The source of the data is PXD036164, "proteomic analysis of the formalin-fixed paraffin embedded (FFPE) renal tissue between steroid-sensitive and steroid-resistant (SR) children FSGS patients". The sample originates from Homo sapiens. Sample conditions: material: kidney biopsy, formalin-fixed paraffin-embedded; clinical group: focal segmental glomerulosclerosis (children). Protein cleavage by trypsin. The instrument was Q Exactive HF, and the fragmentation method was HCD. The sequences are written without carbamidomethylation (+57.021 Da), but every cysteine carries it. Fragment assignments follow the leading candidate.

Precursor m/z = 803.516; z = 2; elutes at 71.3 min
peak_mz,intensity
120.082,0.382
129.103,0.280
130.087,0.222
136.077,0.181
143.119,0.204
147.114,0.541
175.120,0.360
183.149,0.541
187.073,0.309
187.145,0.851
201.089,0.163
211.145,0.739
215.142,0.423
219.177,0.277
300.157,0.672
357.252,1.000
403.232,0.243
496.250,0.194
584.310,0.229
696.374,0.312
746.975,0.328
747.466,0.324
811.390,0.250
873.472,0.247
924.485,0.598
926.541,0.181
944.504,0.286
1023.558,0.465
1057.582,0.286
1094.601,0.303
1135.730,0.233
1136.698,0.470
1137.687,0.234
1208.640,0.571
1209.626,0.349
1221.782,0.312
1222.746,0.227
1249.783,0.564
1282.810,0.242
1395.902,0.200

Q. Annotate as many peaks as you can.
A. {"y1 +K": 147.114, "y3 +PL": 357.252, "y10": 1135.730, "y11 +F": 1282.810, "y12 +L": 1395.902, "y13^2 +P": 746.975, "b2 +LP": 211.145, "b8": 926.541, "b10 +PL": 1136.698, "b11 +I": 1249.783, "y1-18": 129.103, "y1-17": 130.087, "a2": 183.149, "a11": 1221.782, "F immonium": 120.082}

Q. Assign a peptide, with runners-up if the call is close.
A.
#1 LPLFDAIRPLIPLK, near certain
Probable co-eluting peptide: DALVNAVIDSLSAYR (2+, m/z 803.93): y1 175.120, b2 187.073, b3 300.157, b6 584.310, y6 696.374, y8 924.485, y9 1023.558, y10 1094.601, y11 1208.640